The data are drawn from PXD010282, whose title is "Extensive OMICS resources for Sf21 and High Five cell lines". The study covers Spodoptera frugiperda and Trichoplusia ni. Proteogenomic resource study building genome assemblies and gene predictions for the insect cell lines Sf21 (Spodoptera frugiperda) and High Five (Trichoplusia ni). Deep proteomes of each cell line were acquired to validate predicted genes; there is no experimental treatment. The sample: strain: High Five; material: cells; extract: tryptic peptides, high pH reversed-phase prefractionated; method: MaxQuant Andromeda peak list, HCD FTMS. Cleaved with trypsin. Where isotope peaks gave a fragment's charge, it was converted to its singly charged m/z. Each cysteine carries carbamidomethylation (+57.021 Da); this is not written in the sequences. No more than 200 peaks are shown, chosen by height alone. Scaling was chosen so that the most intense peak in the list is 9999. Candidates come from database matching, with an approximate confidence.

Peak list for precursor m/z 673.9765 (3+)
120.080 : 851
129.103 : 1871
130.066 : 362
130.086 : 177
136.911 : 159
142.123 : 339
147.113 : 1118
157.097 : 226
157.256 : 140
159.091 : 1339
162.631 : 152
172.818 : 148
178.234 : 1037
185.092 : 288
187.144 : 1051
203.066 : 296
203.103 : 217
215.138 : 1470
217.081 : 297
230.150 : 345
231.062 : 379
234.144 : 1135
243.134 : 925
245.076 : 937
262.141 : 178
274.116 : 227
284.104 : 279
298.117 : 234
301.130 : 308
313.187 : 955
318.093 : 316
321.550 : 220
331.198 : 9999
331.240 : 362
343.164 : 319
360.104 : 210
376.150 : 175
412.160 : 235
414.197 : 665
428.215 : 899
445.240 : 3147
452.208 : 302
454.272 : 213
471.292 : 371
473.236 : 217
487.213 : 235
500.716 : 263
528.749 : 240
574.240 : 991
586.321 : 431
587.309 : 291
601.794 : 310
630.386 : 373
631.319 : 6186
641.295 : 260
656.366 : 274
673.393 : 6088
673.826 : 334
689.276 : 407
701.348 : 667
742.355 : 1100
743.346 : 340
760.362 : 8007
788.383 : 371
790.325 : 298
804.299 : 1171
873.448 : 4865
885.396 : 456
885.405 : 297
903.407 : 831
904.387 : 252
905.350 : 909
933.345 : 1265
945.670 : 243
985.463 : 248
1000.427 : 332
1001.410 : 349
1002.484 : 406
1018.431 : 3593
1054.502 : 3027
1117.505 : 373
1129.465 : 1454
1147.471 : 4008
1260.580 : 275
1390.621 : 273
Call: LTKQDDSDDELEWNPSK
P(correct): 99%
PTMs: none
Elemental formula: C85H130N22O35
Bonds covered: 14 of 16
Protein: Importin subunit beta-1 (LOC113493477, A0A7E5VG59)
Location: 336-352
Organism: Trichoplusia ni
Measured neutral mass: 2018.908 Da
Order not shown by the fragments: L1-T2, K3-Q4
Peak assignments: y1 at 147.11; y2 at 234.14; y3 at 331.20; y4 at 445.24; y5 at 631.32; y6 at 760.36; y7 at 873.45; y8 at 1002.48; y9 at 1117.51; b2 at 215.14; b4 at 471.29; b5 at 586.32; b6 at 701.35; b7 at 788.38; b8 at 903.41; b8^2+ at 452.21; b9 at 1018.43; b10 at 1147.47; b10^2+ at 574.24; y1-H2O at 129.10; y1-NH3 at 130.09; y3-H2O at 313.19; y3-H2O^2+ at 157.10; y4-NH3 at 428.22; y6-H2O at 742.36; y6-NH3 at 743.35; y8-NH3 at 985.46; b4-NH3 at 454.27; b8-H2O at 885.40; b9-H2O at 1000.43; b9-NH3 at 1001.41; b9-H2O^2+ at 500.72; b10-H2O at 1129.47; a2 at 187.14; PS internal at 185.09; DS internal at 203.07; DE-CO internal at 217.08; TK internal at 230.15; DD internal at 231.06; EL internal at 243.13; DE internal at 245.08; WN internal at 301.13; DDS internal at 318.09; DDE internal at 360.10; TKQD internal at 473.24; KQDD internal at 487.21; imm. W at 159.09